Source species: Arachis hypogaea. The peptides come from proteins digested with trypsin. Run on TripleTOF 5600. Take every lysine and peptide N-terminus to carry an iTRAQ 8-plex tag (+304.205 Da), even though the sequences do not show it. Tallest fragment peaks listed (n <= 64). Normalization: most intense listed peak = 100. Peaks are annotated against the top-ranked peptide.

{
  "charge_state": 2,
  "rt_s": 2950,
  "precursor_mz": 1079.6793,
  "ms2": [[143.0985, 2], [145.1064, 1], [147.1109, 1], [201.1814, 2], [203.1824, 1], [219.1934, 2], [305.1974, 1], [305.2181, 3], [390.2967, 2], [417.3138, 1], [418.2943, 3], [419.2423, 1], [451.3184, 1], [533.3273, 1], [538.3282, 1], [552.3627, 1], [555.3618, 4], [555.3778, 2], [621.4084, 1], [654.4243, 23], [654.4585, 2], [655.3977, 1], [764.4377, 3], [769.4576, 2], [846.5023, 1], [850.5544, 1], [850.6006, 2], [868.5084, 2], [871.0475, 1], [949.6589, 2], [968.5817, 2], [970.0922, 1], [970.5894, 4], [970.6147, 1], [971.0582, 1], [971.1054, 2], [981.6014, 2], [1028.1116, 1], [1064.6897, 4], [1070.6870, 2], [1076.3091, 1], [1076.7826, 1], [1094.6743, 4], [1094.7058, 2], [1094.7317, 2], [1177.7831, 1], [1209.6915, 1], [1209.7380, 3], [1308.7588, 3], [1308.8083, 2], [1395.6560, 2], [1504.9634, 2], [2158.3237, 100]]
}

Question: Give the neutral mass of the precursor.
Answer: Neutral mass = 2 × (m/z − 1.00728) = 2157.344 Da.

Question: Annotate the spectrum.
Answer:
ion	m/z
y5+	555.3618
y6+ +V	654.4243
y7+ +D	769.4576
y8+ +V	868.5084
y9+ +I	981.6014
y10+ +L	1094.7058
y11+ +D	1209.7380
y12+ +V	1308.8083
y13++ +K	871.0475
b1+ +L	418.2943
b2+ +K	850.6006
b3+ +V	949.6589
b4+ +D	1064.6897
b5+ +L	1177.7831
b8+ +IVD	1504.9634
y5-NH3+	538.3282
a1+	390.2967
parent-H2O++	1070.6870

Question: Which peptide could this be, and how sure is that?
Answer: LKVDLIVDVPILGR (99%)

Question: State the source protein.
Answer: Water stress and hypersensitive response domain-containing protein (Ahy_A07g031510, A0A445C427), residues 152 to 165; the same sequence is also encoded elsewhere (other genes: 1).

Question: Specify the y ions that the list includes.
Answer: y5, y6, y7, y8, y9, y10, y11, y12 and y13.

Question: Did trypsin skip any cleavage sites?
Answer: The count is 1, after K2.

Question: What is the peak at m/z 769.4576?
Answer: m/z 769.4576 is identified as y7+, representing the last 7 residues (DVPILGR), charge 1+.